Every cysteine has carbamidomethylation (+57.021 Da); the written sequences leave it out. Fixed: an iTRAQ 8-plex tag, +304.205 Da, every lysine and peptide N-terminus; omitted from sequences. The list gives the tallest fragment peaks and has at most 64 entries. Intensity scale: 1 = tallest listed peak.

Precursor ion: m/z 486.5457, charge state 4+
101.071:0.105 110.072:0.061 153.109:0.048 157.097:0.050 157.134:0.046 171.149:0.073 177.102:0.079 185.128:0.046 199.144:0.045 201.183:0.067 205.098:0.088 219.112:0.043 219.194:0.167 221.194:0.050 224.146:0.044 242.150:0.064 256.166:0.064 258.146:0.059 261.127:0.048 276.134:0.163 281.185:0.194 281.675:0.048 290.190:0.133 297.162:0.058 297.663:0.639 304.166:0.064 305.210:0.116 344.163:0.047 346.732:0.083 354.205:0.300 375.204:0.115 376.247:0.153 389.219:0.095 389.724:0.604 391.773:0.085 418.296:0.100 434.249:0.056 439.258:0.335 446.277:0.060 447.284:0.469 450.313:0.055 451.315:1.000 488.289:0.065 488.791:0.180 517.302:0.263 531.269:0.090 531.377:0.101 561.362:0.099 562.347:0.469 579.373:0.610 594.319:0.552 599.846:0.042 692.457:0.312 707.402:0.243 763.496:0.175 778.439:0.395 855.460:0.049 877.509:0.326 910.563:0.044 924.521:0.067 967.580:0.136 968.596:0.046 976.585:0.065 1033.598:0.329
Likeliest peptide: AAM(+15.99)LAVVGFALQK [99%]
Modifications: oxidation on M3; Molecular formula: C75[13C]14H151N21[15N]2O22S; Calculated monoisotopic mass: 1942.1535 Da; Mass error: +0.1 ppm; Matched intensity: 62%; Cleavages seen: 12 of 12; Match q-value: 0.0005; Protein match: Uncharacterized protein (PTTT1_LOCUS32895, A0A8J9X8U2); Residues: 97-109; Protein's organism: Phaeodactylum tricornutum; Measured neutral mass: 1942.154 Da
Ions assigned: y1 = 451.315; y2 = 579.373; b3 = 594.319; y2-NH3 = 562.347; b2 = 447.284; b5 = 778.439; b8 = 1033.598; b6 = 877.509; y3 = 692.457; b4 = 707.402; y4 = 763.496; internal GFA = 276.134; b1 = 376.247; y6 = 967.580; y2++ = 290.190; whole tag = 305.210; immonium Q = 101.071; y2-H2O = 561.362; internal GFAL = 389.219; internal GF = 205.098; y3++ = 346.732; internal GF-CO = 177.102; internal VV-CO = 171.149; internal LQ = 242.150; internal VGF = 304.166; internal VVG = 256.166; internal VG = 157.097; internal M(+15.99)L = 261.127; y2-NH3++ = 281.675; internal LA = 185.128; internal LA-CO = 157.134; internal VV = 199.144; y5 = 910.563; internal FA = 219.112

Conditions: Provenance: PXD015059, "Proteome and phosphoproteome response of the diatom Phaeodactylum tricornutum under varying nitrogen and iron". Sample source (organism): Phaeodactylum tricornutum. Conditions of this sample: material: cells. Cleaved with trypsin. The instrument in this experiment was LTQ Orbitrap Velos.